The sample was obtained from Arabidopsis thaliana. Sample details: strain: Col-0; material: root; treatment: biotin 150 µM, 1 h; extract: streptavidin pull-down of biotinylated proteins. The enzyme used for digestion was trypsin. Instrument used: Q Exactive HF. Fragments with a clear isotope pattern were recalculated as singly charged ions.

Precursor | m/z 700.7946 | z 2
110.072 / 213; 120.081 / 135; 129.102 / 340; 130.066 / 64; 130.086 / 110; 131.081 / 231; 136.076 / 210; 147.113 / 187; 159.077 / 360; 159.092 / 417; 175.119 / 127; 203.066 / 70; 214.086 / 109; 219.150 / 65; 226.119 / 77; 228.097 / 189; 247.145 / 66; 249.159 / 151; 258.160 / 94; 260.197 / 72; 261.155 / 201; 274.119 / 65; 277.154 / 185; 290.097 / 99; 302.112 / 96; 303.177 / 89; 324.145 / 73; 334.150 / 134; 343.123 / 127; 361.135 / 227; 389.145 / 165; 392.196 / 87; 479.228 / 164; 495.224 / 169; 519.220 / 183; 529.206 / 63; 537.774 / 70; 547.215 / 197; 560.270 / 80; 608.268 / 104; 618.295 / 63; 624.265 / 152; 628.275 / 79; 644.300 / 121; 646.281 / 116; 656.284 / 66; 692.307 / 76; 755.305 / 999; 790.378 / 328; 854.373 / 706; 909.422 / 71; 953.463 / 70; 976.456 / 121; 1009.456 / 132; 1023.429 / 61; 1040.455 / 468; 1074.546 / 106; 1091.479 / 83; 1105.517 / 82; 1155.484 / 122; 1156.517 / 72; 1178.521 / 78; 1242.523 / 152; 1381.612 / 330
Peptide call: ASSDWVM[Oxidation]ESMNK (moderate, 80%) or ASSDWVMESM[Oxidation]NK (very low, 15%)
Annotated peaks (first sequence): 147.113 y1, 261.155 y2, 392.196 y3, 479.228 y4, 608.268 y5, 755.305 y6, 854.373 y7, 1040.455 y8, 1155.484 y9, 1242.523 y10, 159.077 b2, 361.135 b4, 547.215 b5, 646.281 b6, 129.102 y1-H2O, 130.086 y1-NH3, 790.378 y7-CH4SO, 976.456 y8-CH4SO, 1023.429 y8-NH3, 1091.479 y9-CH4SO, 1178.521 y10-CH4SO, 228.097 b3-H2O, 343.123 b4-H2O, 529.206 b5-H2O, 628.275 b6-H2O, 131.081 a2, 519.220 a5, 203.066 SD internal, 274.119 DW-CO internal, 290.097 SSD internal, 302.112 DW internal, 389.145 SDW internal, 159.092 imm W